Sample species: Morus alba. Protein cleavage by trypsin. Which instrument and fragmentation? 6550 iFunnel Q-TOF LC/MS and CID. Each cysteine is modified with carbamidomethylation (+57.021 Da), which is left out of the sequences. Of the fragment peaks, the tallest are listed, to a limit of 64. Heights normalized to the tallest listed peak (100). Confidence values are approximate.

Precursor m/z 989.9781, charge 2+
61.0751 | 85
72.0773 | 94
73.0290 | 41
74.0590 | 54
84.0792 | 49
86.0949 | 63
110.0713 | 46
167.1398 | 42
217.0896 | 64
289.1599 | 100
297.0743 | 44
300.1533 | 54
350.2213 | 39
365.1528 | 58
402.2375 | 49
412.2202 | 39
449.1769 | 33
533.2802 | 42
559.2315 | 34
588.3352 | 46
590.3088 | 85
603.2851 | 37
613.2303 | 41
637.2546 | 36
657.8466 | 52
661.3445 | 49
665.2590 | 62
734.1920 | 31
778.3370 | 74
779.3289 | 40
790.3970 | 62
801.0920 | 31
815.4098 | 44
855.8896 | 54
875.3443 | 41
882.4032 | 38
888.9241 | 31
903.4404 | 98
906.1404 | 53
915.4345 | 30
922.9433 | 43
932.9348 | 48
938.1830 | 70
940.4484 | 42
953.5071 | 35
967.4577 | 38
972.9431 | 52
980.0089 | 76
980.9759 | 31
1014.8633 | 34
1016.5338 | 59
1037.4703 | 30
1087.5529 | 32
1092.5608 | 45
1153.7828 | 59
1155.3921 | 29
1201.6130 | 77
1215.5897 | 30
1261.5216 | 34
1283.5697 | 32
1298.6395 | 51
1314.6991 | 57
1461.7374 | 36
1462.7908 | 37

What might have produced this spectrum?
SEDWFLNALNGAAGMLNR 0.99

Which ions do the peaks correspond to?
ion	m/z
L/I immonium	86.0949
y2	289.1599
int(DWF)	449.1769
y4	533.2802
y5	590.3088
a5	637.2546
y13^2	657.8466
y6	661.3445
b5	665.2590
b6	778.3370
b7-NH3	875.3443
y9	903.4404
precursor-H2O^2	980.9759
y10	1016.5338
y11	1087.5529
y12	1201.6130
y13	1314.6991
y14	1461.7374

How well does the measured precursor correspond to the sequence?
theoretical_mz=989.9756; error=+2.5 ppm.

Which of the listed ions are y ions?
y2, y4, y5, y6, y9, y10, y11, y12, y13 and y14.

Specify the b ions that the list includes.
b5 and b6.